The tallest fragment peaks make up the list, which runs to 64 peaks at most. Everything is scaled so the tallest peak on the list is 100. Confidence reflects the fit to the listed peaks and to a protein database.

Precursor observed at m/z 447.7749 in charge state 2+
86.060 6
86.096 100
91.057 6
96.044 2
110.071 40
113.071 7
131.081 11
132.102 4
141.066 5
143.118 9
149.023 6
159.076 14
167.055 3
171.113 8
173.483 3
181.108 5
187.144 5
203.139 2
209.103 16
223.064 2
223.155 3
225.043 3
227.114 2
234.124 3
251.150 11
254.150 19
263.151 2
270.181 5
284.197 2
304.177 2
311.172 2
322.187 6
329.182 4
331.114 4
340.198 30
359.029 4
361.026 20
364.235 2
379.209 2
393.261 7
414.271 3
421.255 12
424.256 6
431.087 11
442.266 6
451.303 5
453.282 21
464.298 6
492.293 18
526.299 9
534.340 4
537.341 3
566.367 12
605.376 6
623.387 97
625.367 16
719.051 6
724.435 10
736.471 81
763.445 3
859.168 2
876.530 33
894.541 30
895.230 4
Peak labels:
y1 132.102
y2 203.139
y3 340.198
y4 453.282
y5 566.367
y6 623.387
y7 736.471
b2 159.076
b4 329.182
b5 442.266
b8 763.445
y3-H2O 322.187
b2-H2O 141.066
b3-H2O 254.150
b4-H2O 311.172
b5-H2O 424.256
b6-H2O 537.341
a2 131.081
a5 414.271
precursor 894.541
int HA-CO 181.108
int HA 209.103
int IH-CO 223.155
int IH 251.150
int IGL 284.197
int LIH 364.235
int GLIH 421.255
Imm-L/I 86.096
Imm-H 110.071
Best hit: GTIGLIHAI (confidence 99%)
Elemental formula: C41H71N11O11
Calculated monoisotopic mass: 893.5335 Da
Matched intensity: 70%
Bonds covered: 7 of 8
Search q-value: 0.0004
Protein match: Ubiquitin carboxyl-terminal hydrolase isozyme L3 (UCHL3, P15374)
Precursor neutral mass: 893.535 Da
Further peaks fit a co-eluting peptide: GLVVGSHLL, 2+, precursor 447.77. Ions: b2 171.113, b3 270.181, y5 526.299, y6 625.367, y7 724.435

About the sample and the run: organism=Homo sapiens. The sample: run type: fraction series; strain: SK-N-MC expressing HLA-A*02:01; material: cells; health: Ewing sarcoma; treatment: untreated; extract: HLA class I peptides (bb7.2 immunoprecipitation); fraction: 5. No enzymatic digestion preceded the measurement of these peptides. What were the spectra measured on? Orbitrap Fusion.